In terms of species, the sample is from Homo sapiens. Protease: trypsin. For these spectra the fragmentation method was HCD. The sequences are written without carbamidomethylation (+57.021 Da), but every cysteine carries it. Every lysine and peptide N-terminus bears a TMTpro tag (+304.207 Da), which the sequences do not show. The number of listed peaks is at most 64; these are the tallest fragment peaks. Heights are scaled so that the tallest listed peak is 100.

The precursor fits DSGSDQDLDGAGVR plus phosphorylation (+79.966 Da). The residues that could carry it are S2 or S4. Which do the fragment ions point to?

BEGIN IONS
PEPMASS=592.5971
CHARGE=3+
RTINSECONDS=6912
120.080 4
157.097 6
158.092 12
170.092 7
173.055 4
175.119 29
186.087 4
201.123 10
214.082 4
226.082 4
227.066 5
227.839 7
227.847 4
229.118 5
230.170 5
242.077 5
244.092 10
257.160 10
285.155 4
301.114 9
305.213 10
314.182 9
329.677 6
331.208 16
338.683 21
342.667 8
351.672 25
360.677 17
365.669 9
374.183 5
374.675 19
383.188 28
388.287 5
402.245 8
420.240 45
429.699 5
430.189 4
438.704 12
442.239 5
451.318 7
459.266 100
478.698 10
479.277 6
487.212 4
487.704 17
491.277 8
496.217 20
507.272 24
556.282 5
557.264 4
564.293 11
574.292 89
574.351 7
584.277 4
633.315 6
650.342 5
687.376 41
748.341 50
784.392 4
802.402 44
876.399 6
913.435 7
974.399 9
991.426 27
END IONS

S4 is the site: DSGS(ph)DQDLDGAGVR. b2 at 507.272 and b3 at 564.293 will fit S4 but will not fit S2.

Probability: 0.99
Peak assignments: 175.119 = y1, 331.208 = y3, 402.245 = y4, 459.266 = y5, 574.292 = y6, 687.376 = y7, 802.402 = y8, 420.240 = b1, 507.272 = b2, 564.293 = b3, 158.092 = y1-17, 257.160 = y2-17, 314.182 = y3-17, 442.239 = y5-17, 556.282 = y6-18, 557.264 = y6-17, 784.392 = y8-18, 913.435 = y9-17, 633.315 = b4-98, 748.341 = b5-98, 876.399 = b6-98, 991.426 = b7-98, 479.277 = a2, 157.097 = int(GV), 173.055 = int(DG), 186.087 = int(GAG), 201.123 = int(DL-28), 229.118 = int(DL), 244.092 = int(DQ), 285.155 = int(GAGV), 301.114 = int(DGAG), 305.213 = intact tag